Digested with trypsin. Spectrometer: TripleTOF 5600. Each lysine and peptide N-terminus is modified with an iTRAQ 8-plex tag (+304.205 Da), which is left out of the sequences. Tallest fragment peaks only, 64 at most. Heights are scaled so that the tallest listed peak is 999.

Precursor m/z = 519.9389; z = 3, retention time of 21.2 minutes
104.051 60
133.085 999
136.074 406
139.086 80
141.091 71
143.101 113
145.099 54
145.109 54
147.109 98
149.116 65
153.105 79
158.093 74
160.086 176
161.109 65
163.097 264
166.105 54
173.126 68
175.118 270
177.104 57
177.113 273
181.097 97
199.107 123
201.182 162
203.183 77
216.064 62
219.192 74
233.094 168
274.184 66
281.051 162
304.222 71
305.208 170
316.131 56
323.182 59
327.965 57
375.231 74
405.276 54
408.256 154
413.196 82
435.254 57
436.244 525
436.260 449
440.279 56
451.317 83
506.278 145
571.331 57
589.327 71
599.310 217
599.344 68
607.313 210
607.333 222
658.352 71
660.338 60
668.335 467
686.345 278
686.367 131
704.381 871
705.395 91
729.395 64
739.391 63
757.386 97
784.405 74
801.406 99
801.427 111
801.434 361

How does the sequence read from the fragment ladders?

The precursor ion (m/z 519.9389, charge 3+) has a neutral mass of 1556.795 Da.

Take water plus a proton (19.018) as the start and read the y series from the C-terminus:
y1 175.118: +156.100 = R
y2 274.184: +99.066 = V
y3 375.231: +101.047 = T
y4 506.278: +131.047 = M
y5 607.333: +101.055 = T
y6 704.381: +97.048 = P
y7 801.427: +97.046 = P
The last y ion falls 756.38 short of MH+, which corresponds to an unresolved gap

b series read N-terminus first; origin at a proton (1.007):
b1 436.260: +435.253 = M with the terminal +304.21
b2 599.310: +163.050 = Y
b3 686.345: +87.035 = S
b4 757.386: +71.041 = A

We match the spectrum to MYSAPPTMTVR, calculated mass 1556.800 Da.

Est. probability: 0.99
Fragment ions:
175.118 → y1 +R
274.184 → y2 +V
375.231 → y3 +T
506.278 → y4 +M
607.333 → y5 +T
704.381 → y6 +P
801.427 → y7 +P
436.260 → b1 +M
599.310 → b2 +Y
686.345 → b3 +S
757.386 → b4 +A
158.093 → y1-NH3
686.367 → y6-H2O
784.405 → y7-NH3
668.335 → b3-H2O
408.256 → a1
571.331 → a2
658.352 → a3
181.097 → int. PT-H2O
199.107 → int. PT
233.094 → int. TM
104.051 → imm(M)
136.074 → imm(Y)